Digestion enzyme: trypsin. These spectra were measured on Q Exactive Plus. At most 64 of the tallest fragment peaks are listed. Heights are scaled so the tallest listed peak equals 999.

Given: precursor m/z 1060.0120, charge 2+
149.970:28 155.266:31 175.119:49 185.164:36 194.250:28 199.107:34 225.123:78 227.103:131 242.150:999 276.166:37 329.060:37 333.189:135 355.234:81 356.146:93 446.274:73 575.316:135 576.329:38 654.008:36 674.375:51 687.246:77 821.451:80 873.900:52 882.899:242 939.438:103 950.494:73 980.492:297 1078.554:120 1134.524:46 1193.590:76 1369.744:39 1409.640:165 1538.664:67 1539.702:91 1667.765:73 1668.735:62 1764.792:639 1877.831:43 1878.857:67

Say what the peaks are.
- y1, 175.119
- int(PE-28), 199.107
- b2-17, 225.123
- int(PE), 227.103
- b2, 242.150
- y2, 276.166
- y3, 333.189
- b3, 355.234
- int(PEE), 356.146
- y4, 446.274
- y5, 575.316
- y6, 674.375
- int(PEESED), 687.246
- y7, 821.451
- y15-18(2+), 873.900
- y15(2+), 882.899
- y16(2+), 939.438
- y8, 950.494
- y9, 1078.554
- y10, 1193.590
- y12, 1409.640
- y15, 1764.792

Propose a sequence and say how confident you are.
  LQIPEESEDQEFVELGTR: 0.99

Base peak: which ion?
At m/z 242.150 the ion is b2, which denotes the first 2 residues (LQ), charge 1+.

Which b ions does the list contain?
b2 and b3.

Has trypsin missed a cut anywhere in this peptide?
Zero.

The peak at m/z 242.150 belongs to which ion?
The peak at m/z 242.150 is the ion b2, which here means the first 2 residues (LQ), charge 1+.